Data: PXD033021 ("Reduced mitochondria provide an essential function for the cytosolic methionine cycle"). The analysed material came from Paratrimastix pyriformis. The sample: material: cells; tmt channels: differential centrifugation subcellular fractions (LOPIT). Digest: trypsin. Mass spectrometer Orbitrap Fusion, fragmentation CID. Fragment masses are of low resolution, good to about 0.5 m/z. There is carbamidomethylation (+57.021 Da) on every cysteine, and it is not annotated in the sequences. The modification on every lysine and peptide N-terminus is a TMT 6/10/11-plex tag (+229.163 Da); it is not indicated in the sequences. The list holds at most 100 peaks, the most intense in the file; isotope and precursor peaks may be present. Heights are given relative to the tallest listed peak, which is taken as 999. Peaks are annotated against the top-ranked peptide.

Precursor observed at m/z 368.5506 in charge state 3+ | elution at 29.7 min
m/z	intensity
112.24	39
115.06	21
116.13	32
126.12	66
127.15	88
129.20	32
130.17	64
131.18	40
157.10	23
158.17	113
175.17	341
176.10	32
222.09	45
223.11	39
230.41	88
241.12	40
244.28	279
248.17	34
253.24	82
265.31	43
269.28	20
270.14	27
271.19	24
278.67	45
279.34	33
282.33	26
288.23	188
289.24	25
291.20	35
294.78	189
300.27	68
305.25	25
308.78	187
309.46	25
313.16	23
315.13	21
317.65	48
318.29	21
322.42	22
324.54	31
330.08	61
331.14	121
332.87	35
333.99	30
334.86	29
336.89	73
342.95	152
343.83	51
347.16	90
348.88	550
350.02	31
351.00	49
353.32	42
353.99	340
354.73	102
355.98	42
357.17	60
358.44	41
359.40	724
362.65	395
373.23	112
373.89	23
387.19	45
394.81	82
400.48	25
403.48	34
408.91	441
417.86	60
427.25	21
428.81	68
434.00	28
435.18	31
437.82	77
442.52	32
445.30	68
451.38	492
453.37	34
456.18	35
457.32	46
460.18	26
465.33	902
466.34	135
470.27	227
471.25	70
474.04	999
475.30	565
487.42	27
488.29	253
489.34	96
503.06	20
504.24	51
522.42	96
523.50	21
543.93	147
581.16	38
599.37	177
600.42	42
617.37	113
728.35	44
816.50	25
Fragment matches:
* 175.17 = y1 +R
* 288.23 = y2 +L
* 359.40 = y3 +A
* 488.29 = y4 +E
* 617.37 = y5 +E
* 331.14 = b1 +T
* 487.42 = b2 +R
* 244.28 = b2^2+
* 308.78 = b3^2+ +E
* 373.23 = b4^2+ +E
* 816.50 = b5 +A
* 408.91 = b5^2+
* 465.33 = b6^2+ +L
* 158.17 = y1-17
* 470.27 = y4-18 or b2-17
* 599.37 = b3-17 or y5-18
* 362.65 = precursor-18^3+
* 489.34 = y4 13C
Best candidate: TREEALR [0.99]
Cleavages seen: 6 of 6 | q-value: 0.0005 | Protein's organism: Paratrimastix pyriformis | Neutral mass: 1102.630 Da | Residues whose order the peaks leave open: none